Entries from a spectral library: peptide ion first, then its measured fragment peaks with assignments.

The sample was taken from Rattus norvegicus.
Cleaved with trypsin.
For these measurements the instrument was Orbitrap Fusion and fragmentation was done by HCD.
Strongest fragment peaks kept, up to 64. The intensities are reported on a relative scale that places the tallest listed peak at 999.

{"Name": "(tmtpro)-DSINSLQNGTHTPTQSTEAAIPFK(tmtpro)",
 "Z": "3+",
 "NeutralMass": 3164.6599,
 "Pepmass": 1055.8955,
 "masses": [173.497,173.502,230.170,232.177,233.180,239.114,305.214,309.156,327.166,388.288,420.241,451.320,507.273,540.323,598.388,617.323,620.357,644.288,694.439,695.441,713.375,713.871,715.326,722.379,727.371,734.401,736.377,763.897,764.890,772.903,773.404,777.894,778.395,786.362,786.900,803.421,808.525,821.433,879.562,906.522,916.507,934.517,941.477,950.482,950.600,956.024,1035.515,1050.226,1062.575,1099.537,1100.035,1108.044,1108.543,1135.556,1144.060,1144.561,1170.572,1176.616,1179.577,1180.081,1233.641,1316.675,1334.686,1471.746],
 "heights": [31,43,73,22,40,31,72,27,44,27,132,258,54,24,69,28,65,25,46,999,18,28,26,48,37,81,77,43,38,48,50,24,29,39,97,33,87,82,31,20,32,76,22,26,34,19,19,32,53,18,29,20,44,28,36,64,23,25,34,64,25,28,58,20],
 "ann": ["","","","","","internal-TH","intact tag","internal-PTQ-H2O","internal-PTQ","","b1","y1","b2","y7++","y2","","b3","internal-PTQSTE","","y3","","","","","b11-H2O++","b4","b11++","","","","","b12-H2O++","b12-NH3++","","b12++","b5-H2O","y4","b5","y5","a6","","b6","","","y6","","b17-NH3++","prec-NH3+++","b7","b18-H2O++","b18-NH3++","","b18++","b19-NH3++","b19++","b19++ M+1","b20-H2O++","b8","b20++","b20++ M+1","b9","b10-H2O","b10","b11"]}
Match probability: 0.99

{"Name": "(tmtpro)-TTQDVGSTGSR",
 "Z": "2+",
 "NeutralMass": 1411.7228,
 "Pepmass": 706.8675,
 "masses": [158.092,173.499,175.119,179.169,230.170,232.177,233.180,245.124,284.135,305.215,319.172,348.257,362.237,375.700,378.266,403.194,406.262,414.278,420.220,437.259,442.273,451.319,507.252,507.309,531.747,564.274,585.300,593.318,596.804,608.799,610.376,610.874,635.369,645.331,655.371,658.840,663.342,684.858,697.863,750.395,778.369,849.465,864.190,897.435,906.430,906.483,1007.474,1108.522,1156.533,1158.546,1180.558,1209.575,1213.583,1234.575,1238.578,1239.588,1251.593,1252.592,1255.602,1256.605,1257.611,1280.585,1282.599,1287.612],
 "heights": [121,262,291,49,214,68,89,59,50,176,56,57,48,45,48,105,199,66,81,125,58,45,64,76,68,99,154,67,51,44,54,246,88,63,48,228,999,50,144,474,85,66,50,48,64,90,146,92,56,44,48,60,54,84,102,147,280,526,469,487,639,59,49,52],
 "ann": ["y1-NH3","","y1","","","","","y2-NH3","","intact tag","y3","","","","a1","y4-NH3","b1","","y4","","","","y5","b2","","y6","","","","","","","b3","y7-H2O","","","y7","","prec-H2O++","b4","y8","b5","","","y9","b6","y10","","","","","","","","","","","","","","","","",""]}
Match probability: 0.99